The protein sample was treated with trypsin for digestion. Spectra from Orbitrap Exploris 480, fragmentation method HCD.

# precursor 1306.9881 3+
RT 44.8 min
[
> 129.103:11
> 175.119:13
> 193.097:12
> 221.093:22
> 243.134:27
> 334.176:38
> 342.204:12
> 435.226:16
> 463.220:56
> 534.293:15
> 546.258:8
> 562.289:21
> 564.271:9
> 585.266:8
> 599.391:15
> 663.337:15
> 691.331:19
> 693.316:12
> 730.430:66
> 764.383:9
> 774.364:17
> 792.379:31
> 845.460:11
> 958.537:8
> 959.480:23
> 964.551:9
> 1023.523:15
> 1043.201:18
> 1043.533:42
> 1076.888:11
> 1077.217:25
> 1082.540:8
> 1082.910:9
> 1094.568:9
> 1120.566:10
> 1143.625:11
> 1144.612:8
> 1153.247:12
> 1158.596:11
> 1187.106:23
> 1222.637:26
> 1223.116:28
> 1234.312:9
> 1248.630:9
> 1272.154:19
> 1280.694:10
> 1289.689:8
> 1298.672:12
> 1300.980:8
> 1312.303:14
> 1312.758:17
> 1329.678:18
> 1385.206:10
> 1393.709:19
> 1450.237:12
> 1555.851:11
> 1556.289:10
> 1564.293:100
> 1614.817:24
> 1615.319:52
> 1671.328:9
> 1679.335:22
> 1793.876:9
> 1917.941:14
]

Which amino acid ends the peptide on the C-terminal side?
Arginine, symbol R.

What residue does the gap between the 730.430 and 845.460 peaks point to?
The two peaks differ by 115.030; this matches aspartate (D), residue mass 115.027.

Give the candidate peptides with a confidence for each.
GYLEVETPMLQDVAGGAAAKPFETYHNALDMPLTLR
Probability: 0.99

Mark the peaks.
175.119 is y1; 599.391 is y5; 730.430 is y6; 845.460 is y7; 958.537 is y8; 1143.625 is y10; 1280.694 is y11; 1917.941 is y16; 959.480 is y16++; 1023.523 is y17++; 1094.568 is y19++; 1158.596 is y21++; 1187.106 is y22++; 1222.637 is y23++; 1272.154 is y24++; 1329.678 is y25++; 1393.709 is y26++; 1450.237 is y27++; 1564.293 is y29++; 1614.817 is y30++; 1679.335 is y31++; 221.093 is b2; 334.176 is b3; 463.220 is b4; 562.289 is b5; 691.331 is b6; 792.379 is b7; 764.383 is y13-NH3++; 774.364 is b7-H2O; 193.097 is a2; 435.226 is a4; 534.293 is a5; 663.337 is a6; 1300.980 is prec-H2O+++; 243.134 is internal LE; 342.204 is internal LEV; 1615.319 is y30++ M+1

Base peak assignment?
m/z 1564.293 is identified as y29++, representing the last 29 residues (PMLQDVAGGAAAKPFETYHNALDMPLTLR), charge 2+.

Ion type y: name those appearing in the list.
y1, y5, y6, y7, y8, y10, y11, y16, y17, y19, y21, y22, y23, y24, y25, y26, y27, y29, y30 and y31.